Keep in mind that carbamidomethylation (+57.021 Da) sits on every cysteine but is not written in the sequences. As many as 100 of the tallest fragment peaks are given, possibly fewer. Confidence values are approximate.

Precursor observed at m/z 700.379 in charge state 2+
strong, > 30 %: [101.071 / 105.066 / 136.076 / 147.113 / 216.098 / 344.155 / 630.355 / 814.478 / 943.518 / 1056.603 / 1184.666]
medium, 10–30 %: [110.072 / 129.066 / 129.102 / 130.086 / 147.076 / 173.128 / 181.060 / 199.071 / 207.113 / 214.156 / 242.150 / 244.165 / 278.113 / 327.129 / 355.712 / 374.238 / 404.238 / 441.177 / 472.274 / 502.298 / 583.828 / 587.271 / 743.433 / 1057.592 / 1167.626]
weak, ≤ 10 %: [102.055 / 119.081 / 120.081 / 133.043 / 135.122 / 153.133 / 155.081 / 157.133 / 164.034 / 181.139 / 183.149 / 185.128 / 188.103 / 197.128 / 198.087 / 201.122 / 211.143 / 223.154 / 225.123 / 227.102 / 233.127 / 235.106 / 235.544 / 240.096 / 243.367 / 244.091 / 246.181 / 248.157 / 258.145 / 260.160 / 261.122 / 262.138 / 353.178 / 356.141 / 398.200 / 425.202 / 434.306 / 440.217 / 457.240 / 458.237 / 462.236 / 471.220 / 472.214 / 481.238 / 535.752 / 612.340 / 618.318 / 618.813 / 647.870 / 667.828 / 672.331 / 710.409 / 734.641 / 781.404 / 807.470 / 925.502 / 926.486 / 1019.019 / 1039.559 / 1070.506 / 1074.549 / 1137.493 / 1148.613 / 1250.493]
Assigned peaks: 147.113: y1 +K, 246.181: y2 +V, 374.238: y3 +Q, 502.298: y4 +Q, 630.355: y5 +Q, 743.433: y6 +L, 814.478: y7 +A, 943.518: y8 +E, 1056.603: y9 +L, 1184.666: y10 +Q, 216.098: b2 +SQ, 344.155: b3 +Q, 457.240: b4 +L, 129.102: y1-H2O, 130.086: y1-NH3, 925.502: y8-H2O, 926.486: y8-NH3, 1167.626: y10-NH3, 583.828: y10-H2O^2+, 198.087: b2-H2O, 199.071: b2-NH3, 327.129: b3-NH3, 440.217: b4-NH3, 188.103: a2, 157.133: internal AL-CO, 185.128: internal AL, 214.156: internal QL-CO, 242.150: internal QL, 101.071: immonium Q, 102.055: immonium E
Candidates:
#1 SQQLEALQQQVK | confident, 99%
Modified residues: none; Molecular formula: C59H102N18O21; Explained intensity: 53%; Source protein: Ankycorbin (RAI14, Q9P0K7); Species: Homo sapiens

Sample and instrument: The sample analysed here came from Homo sapiens. Lysis, acetone precipitation, two-step trypsin digestion, high-pH fractionation into 8 fractions, nano-LC (3 h gradient, C18) on an Orbitrap mass spectrometer, MaxQuant SILAC quantification. Recorded for this sample: run type: fraction series; material: primary fibroblasts, quiescent; genotype: mixed 1:1: Atg5 knockout and wild type with vector; method: SILAC 13C6 Arg/Lys heavy (wild type) vs light (Atg5-/-), high-pH fractionation, Q Exactive; silac mix: heavy wild type plus vector, light Atg5-/-; fraction: fraction 3. Fragmentation was done with HCD.